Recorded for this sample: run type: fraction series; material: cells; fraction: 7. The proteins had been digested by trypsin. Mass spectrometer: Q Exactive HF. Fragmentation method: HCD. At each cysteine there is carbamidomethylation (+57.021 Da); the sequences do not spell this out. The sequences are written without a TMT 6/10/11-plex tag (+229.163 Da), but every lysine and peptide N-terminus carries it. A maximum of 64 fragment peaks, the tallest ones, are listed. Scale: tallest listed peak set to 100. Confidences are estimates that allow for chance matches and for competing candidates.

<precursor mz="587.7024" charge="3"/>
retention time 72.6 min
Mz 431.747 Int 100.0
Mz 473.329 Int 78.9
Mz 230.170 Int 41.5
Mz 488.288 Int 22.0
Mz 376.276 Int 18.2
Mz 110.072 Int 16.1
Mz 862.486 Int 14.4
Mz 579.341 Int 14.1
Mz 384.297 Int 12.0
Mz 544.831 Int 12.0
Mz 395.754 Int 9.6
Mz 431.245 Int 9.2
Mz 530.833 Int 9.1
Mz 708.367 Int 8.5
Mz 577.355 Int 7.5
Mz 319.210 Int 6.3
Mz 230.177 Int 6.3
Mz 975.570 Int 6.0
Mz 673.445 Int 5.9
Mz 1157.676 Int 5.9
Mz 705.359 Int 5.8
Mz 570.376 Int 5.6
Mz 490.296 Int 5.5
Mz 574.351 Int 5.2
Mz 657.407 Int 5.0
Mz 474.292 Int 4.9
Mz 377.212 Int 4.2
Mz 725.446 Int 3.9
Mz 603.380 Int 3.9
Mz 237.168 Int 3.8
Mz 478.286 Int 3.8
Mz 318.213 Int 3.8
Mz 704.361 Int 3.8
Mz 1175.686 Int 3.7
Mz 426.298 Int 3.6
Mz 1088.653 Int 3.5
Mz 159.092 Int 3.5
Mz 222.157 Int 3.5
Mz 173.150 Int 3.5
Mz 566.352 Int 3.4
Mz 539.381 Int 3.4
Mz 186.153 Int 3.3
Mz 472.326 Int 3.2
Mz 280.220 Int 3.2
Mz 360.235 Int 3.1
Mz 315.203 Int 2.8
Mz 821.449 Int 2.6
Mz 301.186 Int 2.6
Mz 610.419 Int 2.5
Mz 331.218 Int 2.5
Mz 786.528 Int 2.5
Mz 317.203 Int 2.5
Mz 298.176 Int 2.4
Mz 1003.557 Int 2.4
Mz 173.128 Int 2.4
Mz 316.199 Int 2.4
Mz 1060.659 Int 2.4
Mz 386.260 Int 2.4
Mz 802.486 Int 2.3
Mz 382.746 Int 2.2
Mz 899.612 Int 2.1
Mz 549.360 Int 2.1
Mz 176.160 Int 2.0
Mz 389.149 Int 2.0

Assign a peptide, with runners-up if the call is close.
- KCDLISIPK (99%)

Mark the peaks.
230.170	tag ion
237.168	y2++
298.176	int. SIP
376.276	y1
389.149	int. CDL
431.747	b3++
473.329	y2
488.288	b4++
544.831	b5++
579.341	b6-H2O++
673.445	y4
786.528	y5
862.486	b3
899.612	y6
975.570	b4
1060.659	a5
1088.653	b5
1157.676	b6-H2O
1175.686	b6

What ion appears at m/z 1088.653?
You are looking at b5 at m/z 1088.653, which corresponds to the first 5 residues (KCDLI), charge 1+.

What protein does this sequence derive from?
Coronin-1C (CORO1C, Q9ULV4), residues 419 to 427.